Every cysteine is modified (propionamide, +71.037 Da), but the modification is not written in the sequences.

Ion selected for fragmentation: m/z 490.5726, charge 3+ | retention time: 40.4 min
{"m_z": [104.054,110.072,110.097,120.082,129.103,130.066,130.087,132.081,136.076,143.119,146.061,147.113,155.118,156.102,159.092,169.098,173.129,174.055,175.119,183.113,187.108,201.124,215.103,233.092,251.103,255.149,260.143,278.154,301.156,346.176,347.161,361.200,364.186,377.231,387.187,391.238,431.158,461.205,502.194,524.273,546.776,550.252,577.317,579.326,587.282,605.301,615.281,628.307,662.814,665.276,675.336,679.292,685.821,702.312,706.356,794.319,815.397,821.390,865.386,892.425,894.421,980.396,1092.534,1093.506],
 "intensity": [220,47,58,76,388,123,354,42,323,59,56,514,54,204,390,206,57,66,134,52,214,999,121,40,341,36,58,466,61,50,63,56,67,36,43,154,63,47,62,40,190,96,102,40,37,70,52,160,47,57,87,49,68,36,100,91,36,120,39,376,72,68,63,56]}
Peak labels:
147.113 y1 +K
278.154 y2 +M
391.238 y3 +L
577.317 y4 +W
706.356 y5 +E
821.390 y6 +D
892.425 y7 +A
1092.534 y8 +K[+72.0211]
546.776 y8++
628.307 y9++ +Y
685.821 y10++ +D
215.103 b2 +VD
129.103 y1-H2O
130.087 y1-NH3
260.143 y2-H2O
187.108 a2
364.186 internal-YK[+72.0211]
387.187 internal-K[+72.0211]AD
431.158 internal-DEW
502.194 internal-ADEW
550.252 internal-DYK[+72.0211]A
104.054 M immonium
136.076 Y immonium
159.092 W immonium
Proposed peptides: {"VDYK[+72.0211]ADEWLMK": "75%", "none of these": "25%"}
Neutral mass: 1468.696 Da

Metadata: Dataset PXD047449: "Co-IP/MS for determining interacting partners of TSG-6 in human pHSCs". The origin of the sample is Homo sapiens. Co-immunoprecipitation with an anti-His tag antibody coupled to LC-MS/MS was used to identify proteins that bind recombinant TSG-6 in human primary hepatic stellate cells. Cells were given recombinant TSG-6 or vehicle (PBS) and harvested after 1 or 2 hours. Conditions of this sample: material: primary hepatic stellate cells; treatment: recombinant His-tagged TSG-6; time: 2 h; extract: anti-His tag co-immunoprecipitation. Digested with trypsin. Measured on Orbitrap Fusion (HCD).